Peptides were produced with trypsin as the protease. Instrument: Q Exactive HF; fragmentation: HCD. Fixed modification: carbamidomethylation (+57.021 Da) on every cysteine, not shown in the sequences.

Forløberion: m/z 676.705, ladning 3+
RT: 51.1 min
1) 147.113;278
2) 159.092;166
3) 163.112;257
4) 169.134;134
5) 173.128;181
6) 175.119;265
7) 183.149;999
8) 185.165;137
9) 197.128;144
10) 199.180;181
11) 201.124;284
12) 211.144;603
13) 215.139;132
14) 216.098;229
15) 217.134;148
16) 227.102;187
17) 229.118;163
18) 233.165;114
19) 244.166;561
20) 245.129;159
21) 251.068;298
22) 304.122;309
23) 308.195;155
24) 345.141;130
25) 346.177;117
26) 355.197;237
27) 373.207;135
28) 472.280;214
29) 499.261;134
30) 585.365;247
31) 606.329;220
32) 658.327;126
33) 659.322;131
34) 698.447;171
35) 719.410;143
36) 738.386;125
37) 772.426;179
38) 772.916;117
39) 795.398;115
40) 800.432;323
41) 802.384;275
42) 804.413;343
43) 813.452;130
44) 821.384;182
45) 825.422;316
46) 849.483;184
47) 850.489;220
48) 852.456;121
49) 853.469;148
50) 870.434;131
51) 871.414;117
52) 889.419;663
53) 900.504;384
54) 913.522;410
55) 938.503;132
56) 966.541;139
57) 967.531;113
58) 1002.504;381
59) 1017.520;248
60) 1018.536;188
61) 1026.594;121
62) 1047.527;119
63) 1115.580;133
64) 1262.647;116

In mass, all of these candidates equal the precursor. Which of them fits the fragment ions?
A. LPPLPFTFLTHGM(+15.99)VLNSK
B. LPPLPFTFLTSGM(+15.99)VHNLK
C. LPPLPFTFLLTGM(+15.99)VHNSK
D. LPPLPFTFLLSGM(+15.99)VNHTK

D, LPPLPFTFLLSGM(+15.99)VNHTK. Matched ions (b and y): 9 for A, 9 for B, 10 for C and 12 for D.

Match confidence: 0.99
Peak annotations: 147.113 is y1, 499.261 is y4, 802.384 is y7, 889.419 is y8, 1002.504 is y9, 1115.580 is y10, 1262.647 is y11, 804.413 is y14++, 211.144 is b2, 308.195 is b3, 913.522 is b8, 1026.594 is b9, 738.386 is y7-CH4SO, 825.422 is y8-CH4SO, 871.414 is y8-H2O, 938.503 is y9-CH4SO, 795.398 is y14-H2O++, 852.456 is y15-NH3++, 183.149 is a2, 346.177 is int(PFT), 606.329 is int(PFTFL), 719.410 is int(PFTFLL)